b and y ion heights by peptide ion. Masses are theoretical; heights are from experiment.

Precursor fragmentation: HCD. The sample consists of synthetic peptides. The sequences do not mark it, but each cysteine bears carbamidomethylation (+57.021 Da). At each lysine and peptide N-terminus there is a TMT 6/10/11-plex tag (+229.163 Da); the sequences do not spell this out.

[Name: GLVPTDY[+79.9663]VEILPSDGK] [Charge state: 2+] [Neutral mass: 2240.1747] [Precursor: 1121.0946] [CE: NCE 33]
m/z          Height       Annotation
287.19       6            b1
376.28       5            y1
400.28       39           b2
433.30       55           y2
499.34       100          b3
548.32       5            y3
635.36       2            y4
697.44       3            b5
732.41       67           y5
812.47       18           b6
845.49       19           y6
871.93       2            y13(2+)
958.58       5            y7
1055.50      2            b7
1087.62      5            y8
1154.57      3            b8
1186.69      2            y9
1283.61      6            b9
1396.70      7            b10
1429.72      6            y10
1509.78      11           b11
1544.74      1            y11
1742.85      14           y13
1808.89      4            b14

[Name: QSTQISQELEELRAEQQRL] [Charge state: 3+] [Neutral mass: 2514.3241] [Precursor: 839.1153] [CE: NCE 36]
m/z          Height       Annotation
132.10       11           y1
288.20       21           y2
372.70       21           y6(2+)
416.26       16           y3
445.26       79           b2
450.75       63           y7(2+)
507.30       89           y8(2+)
544.32       84           y4
571.82       37           y9(2+)
636.34       37           y10(2+)
673.36       26           y5
674.37       16           b4
692.88       68           y11(2+)
744.40       84           y6
874.48       100          b6
886.47       21           b13(2+)
986.51       21           b15(2+)
1002.54      37           b7
1036.04      16           y17(2+)
1114.57      42           b17(2+)
1131.58      42           b8
1244.67      16           b9
1373.71      16           b10

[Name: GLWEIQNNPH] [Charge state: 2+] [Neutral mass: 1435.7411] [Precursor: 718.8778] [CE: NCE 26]
m/z          Height       Annotation
156.08       17           y1
253.13       91           y2
367.17       6            y3
400.28       9            b2
481.22       9            y4
586.36       8            b3
609.27       8            y5
715.40       45           b4
722.36       5            y6
828.48       35           b5
851.40       17           y7
956.54       26           b6
1037.48      3            y8
1070.58      30           b7
1184.63      100          b8

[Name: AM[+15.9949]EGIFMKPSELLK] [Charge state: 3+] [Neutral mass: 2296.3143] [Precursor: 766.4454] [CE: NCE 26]
m/z          Height       Annotation
301.21       11           b1
376.28       16           y1
448.24       2            b2
458.29       6            y6(2+)
489.36       8            y2
577.29       8            b3
602.44       12           y3
634.31       2            b4
636.92       10           y7(2+)
691.88       100          b8(2+)
702.44       11           y8(2+)
731.49       4            y4
775.97       13           y9(2+)
783.92       5            b10(2+)
818.52       3            y5
832.51       3            y10(2+)
848.45       15           b11(2+)
861.03       18           y11(2+)
894.46       4            b6
904.99       9            b12(2+)
915.57       53           y6
925.55       4            y12(2+)
961.53       11           b13(2+)
999.06       7            y13(2+)
1025.50      5            b7

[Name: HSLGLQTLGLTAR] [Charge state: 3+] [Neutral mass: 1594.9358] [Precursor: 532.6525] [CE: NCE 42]
m/z          Height       Annotation
175.12       32           y1
184.12       4            b1(2+)
227.63       8            b2(2+)
246.16       6            y2
284.18       2            b3(2+)
312.69       27           b4(2+)
347.20       13           y3
367.23       37           b1
369.23       6            b5(2+)
433.26       5            b6(2+)
454.26       49           b2
460.29       9            y4
517.31       71           y5
567.35       24           b3
624.37       100          b4
625.38       23           b10(2+)
630.39       26           y6
731.44       33           y7
737.45       26           b5
859.50       9            y8
865.51       6            b6

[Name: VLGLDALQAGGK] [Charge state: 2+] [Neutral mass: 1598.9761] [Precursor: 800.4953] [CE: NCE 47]
m/z          Height       Annotation
329.24       100          b1
376.28       14           y1
433.30       12           y2
442.32       31           b2
490.32       21           y3
499.34       30           b3
561.36       16           y4
612.43       8            b4
689.41       6            y5
727.46       45           b5
798.49       13           b6
802.50       3            y6
873.54       3            y7
911.58       4            b7
988.56       1            y8
1039.63      2            b8

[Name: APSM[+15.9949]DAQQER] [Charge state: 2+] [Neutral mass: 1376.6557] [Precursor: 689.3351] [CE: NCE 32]
m/z          Height       Annotation
175.12       33           y1
301.21       83           b1
631.32       100          y5
747.35       33           b5
1077.46      50           y9

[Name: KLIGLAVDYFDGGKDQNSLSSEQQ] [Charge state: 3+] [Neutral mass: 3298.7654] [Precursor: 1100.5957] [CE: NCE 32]
m/z          Height       Annotation
147.08       29           y1
275.14       35           y2
294.22       2            b1(2+)
350.76       5            b2(2+)
404.18       6            y3
407.30       12           b3(2+)
435.81       7            b4(2+)
491.21       9            y4
492.35       21           b5(2+)
527.87       46           b6(2+)
577.41       33           b7(2+)
578.24       13           y5
587.43       9            b1
634.92       100          b8(2+)
691.33       4            y6
700.51       6            b2
716.45       33           b9(2+)
778.36       3            y7
789.99       13           b10(2+)
813.60       9            b3
847.50       35           b11(2+)
876.01       5            b12(2+)
904.52       3            b13(2+)
983.70       6            b5
1054.74      7            b6
1083.15      11           b14(2+)
1140.66      17           b15(2+)
1153.81      6            b7
1204.69      8            b16(2+)
1261.71      12           b17(2+)
1268.83      12           b8
1305.23      9            b18(2+)
1361.77      11           b19(2+)
1405.29      6            b20(2+)
1431.90      2            b9
1513.33      5            b22(2+)
1606.79      2            y13
1693.99      3            b11